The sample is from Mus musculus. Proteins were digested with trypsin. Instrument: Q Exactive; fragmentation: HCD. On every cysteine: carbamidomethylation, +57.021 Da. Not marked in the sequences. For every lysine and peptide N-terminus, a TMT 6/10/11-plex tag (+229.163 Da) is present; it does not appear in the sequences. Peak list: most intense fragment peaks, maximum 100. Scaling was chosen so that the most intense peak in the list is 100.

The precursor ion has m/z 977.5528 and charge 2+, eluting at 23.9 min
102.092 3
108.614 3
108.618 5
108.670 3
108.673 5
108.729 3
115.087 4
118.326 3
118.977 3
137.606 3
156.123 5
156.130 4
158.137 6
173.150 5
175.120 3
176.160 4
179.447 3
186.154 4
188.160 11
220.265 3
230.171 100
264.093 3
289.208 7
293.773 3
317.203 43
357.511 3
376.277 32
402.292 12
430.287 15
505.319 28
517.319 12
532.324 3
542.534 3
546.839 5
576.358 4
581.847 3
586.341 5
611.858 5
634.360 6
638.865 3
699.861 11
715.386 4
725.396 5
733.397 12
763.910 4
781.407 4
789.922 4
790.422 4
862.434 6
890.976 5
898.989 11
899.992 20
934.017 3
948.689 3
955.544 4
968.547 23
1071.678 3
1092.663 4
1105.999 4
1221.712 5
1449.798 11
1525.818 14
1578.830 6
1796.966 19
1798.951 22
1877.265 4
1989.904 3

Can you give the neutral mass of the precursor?
The neutral mass is 1953.091 Da, from (m/z − 1.00728) × 2.

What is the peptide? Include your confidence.
SLSSEETKEEK (0.99)

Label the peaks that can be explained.
376.277 = y1, 505.319 = y2, 634.360 = y3, 1092.663 = y5, 546.839 = y5++, 1221.712 = y6, 317.203 = b1, 430.287 = b2, 517.319 = b3, 733.397 = b5, 862.434 = b6, 1449.798 = b9, 725.396 = b9++, 1578.830 = b10, 789.922 = b10++, 586.341 = b4-H2O, 715.386 = b5-H2O, 781.407 = b10-NH3++, 289.208 = a1, 402.292 = a2, 968.547 = prec-H2O++, 230.171 = cleaved tag, 790.422 = b10++ M+1

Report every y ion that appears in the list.
y1, y2, y3, y5 and y6.